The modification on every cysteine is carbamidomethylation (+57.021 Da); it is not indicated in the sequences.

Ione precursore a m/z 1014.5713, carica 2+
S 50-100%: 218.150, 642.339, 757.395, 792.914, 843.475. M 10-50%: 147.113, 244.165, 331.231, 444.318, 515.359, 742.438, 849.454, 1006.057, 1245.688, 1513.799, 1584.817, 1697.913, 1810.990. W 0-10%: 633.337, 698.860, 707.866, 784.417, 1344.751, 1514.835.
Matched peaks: 147.113 is y1 | 218.150 is y2 | 331.231 is y3 | 444.318 is y4 | 515.359 is y5 | 742.438 is b6 | 843.475 is b7 | 642.339 is b11++ | 707.866 is b12++ | 1513.799 is b13 | 757.395 is b13++ | 1584.817 is b14 | 792.914 is b14++ | 1697.913 is b15 | 849.454 is b15++ | 1810.990 is b16 | 633.337 is b11-H2O++ | 698.860 is b12-H2O++ | 784.417 is b14-NH3++ | 1006.057 is parent-NH3++
Putative IDs:
1) RVEMLLTPQNTMVALLAK (prob. 0.99)
Chemical formula: C89H158N24O25S2 | Calculated monoisotopic mass: 2027.1271 Da | Intensity explained: 91% | Neutral mass: 2027.128 Da | Residues the ladder does not order: R1-L6, P8-T11

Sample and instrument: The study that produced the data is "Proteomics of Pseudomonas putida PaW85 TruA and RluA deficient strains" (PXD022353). organism=Pseudomonas putida KT2440. The sample: strain: PaW85 (KT2440 isogenic); material: whole cells; genotype: truA deletion; medium: M9 glucose + casamino acids; time: mid-log phase. Digestion: trypsin. Measured on LTQ Orbitrap XL.